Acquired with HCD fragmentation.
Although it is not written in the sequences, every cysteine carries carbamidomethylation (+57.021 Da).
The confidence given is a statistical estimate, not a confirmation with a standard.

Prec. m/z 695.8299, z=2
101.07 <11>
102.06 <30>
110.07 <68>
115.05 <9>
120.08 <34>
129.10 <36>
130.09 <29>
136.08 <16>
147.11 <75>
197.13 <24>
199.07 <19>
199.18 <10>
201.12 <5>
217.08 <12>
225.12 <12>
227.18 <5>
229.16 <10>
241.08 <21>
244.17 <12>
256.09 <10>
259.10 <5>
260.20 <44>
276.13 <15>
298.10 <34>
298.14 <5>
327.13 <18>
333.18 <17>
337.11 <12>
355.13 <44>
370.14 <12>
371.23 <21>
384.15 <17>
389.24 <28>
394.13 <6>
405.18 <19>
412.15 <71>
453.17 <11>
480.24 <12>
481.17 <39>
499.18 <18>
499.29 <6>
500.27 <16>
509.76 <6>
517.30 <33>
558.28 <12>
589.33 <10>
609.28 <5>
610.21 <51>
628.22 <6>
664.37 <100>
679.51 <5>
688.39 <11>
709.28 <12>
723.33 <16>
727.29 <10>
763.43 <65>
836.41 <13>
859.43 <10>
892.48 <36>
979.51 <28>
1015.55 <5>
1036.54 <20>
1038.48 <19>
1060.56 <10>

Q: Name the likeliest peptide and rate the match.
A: (-17.03)-QEGGGSEVFQELK
Chance of being right: 99%

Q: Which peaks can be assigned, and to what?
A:
  147.11 y1
  260.20 y2
  389.24 y3
  517.30 y4
  664.37 y5
  763.43 y6
  892.48 y7
  979.51 y8
  1036.54 y9
  241.08 b2
  298.10 b3
  355.13 b4
  412.15 b5
  499.18 b6
  628.22 b7
  727.29 b8
  129.10 y1-18
  130.09 y1-17
  371.23 y3-18
  499.29 y4-18
  500.27 y4-17
  509.76 y9-18(2+)
  337.11 b4-18
  394.13 b5-18
  481.17 b6-18
  610.21 b7-18
  709.28 b8-18
  327.13 a4
  384.15 a5
  115.05 internal GG
  199.07 internal SE-18
  217.08 internal SE
  259.10 internal GGGS
  276.13 internal FQ
  405.18 internal FQE
  101.07 immonium Q
  102.06 immonium E
  120.08 immonium F

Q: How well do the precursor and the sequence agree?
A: Calc. m/z 695.8279, error +2.9 ppm.